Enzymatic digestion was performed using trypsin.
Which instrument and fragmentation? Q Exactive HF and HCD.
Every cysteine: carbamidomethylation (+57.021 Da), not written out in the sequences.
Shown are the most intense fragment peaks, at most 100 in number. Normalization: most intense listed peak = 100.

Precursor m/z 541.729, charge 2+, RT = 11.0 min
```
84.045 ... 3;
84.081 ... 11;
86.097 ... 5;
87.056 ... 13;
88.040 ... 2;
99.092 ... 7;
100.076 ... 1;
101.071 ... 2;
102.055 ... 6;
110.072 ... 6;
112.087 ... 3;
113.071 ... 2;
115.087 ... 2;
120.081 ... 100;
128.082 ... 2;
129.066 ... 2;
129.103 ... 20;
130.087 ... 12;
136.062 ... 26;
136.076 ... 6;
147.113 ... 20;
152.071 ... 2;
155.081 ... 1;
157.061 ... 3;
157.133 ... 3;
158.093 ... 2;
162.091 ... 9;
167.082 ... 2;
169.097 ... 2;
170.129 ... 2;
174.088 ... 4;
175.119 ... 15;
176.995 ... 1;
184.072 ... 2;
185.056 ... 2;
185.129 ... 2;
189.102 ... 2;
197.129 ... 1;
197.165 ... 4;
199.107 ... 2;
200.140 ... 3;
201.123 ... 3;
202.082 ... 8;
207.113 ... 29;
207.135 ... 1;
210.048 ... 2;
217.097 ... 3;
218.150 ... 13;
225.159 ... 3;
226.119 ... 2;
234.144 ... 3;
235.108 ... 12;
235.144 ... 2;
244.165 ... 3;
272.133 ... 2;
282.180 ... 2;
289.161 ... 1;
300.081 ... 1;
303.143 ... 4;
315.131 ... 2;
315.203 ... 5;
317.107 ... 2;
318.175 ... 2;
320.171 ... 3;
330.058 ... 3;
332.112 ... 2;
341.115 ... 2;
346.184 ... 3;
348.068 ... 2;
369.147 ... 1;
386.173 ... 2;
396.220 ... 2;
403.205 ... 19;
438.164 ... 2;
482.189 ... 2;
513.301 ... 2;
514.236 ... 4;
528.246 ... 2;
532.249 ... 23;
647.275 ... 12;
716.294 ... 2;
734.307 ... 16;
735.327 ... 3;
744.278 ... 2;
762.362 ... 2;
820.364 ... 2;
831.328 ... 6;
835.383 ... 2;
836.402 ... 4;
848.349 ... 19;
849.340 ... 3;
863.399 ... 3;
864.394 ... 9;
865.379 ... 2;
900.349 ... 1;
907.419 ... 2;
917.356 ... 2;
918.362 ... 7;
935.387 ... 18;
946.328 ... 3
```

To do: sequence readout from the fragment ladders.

Neutral precursor mass: 1081.443 Da, from m/z 541.729 at charge 2+.

For the y series, read from the C-terminus and start from water plus a proton (19.018):
y1 175.119: +156.101 = R
y2 289.161: +114.042 = N
y3 346.184: +57.023 = G
y4 403.205: +57.021 = G
y5 532.249: +129.044 = E
y6 647.275: +115.026 = D
y7 734.307: +87.032 = S
y8 848.349: +114.042 = N
y9 935.387: +87.038 = S
Subtract the last y ion from the whole peptide (MH+): 147.06 = F

So the match is FSNSDEGGNR, and its mass works out to 1081.442 Da.

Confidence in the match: very high
Fragment assignments:
84.05: imm. E-H2O
87.06: imm. N
88.04: imm. D
102.06: imm. E
112.09: imm. R-NH3
120.08: imm. F
158.09: y1-NH3
174.09: internal SN-CO
175.12: y1
184.07: internal SN-H2O
202.08: internal SN
207.11: a2
217.10: b2-H2O
235.11: b2
272.13: y2-NH3
289.16: y2
317.11: internal NSD
332.11: internal SDE
346.18: y3
403.21: y4
514.24: y5-H2O
532.25: y5
647.28: y6
716.29: y7-H2O
734.31: y7
831.33: y8-NH3
848.35: y8
918.36: y9-NH3
935.39: y9